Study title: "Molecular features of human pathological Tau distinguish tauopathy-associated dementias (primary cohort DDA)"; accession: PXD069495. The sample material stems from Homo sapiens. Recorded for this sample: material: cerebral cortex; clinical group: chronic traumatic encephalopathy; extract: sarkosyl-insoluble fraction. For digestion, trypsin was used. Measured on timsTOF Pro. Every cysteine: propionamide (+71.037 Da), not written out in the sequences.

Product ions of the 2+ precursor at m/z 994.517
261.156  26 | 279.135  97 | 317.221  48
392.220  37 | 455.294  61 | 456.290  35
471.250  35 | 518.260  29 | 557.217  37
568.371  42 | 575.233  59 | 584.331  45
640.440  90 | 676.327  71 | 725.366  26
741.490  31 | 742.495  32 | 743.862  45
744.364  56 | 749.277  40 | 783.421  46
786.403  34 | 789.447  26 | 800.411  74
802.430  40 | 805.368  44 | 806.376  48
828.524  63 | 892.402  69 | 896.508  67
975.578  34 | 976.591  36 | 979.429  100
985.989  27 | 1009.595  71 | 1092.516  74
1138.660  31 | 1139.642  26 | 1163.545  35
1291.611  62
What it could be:
1. ILLDLEQALSSEGTQENK - 0.99
Modifications: none | Monoisotopic mass: 1987.0110 Da | Bonds covered: 10 of 17 | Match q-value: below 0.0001 | Source protein: Cullin-7 (CUL7, Q14999) | Residues: 634-651 | Protein's organism: Homo sapiens | Residues whose order the peaks leave open: I1-L5, G13-T14, Q15-E16, N17-K18
Peak labels: 261.156: y2, 518.260: y4, 676.327: y6, 805.368: y7, 892.402: y8, 979.429: y9, 1092.516: y10, 1163.545: y11, 1291.611: y12, 568.371: b5, 896.508: b8, 1009.595: b9, 985.989: p-17^2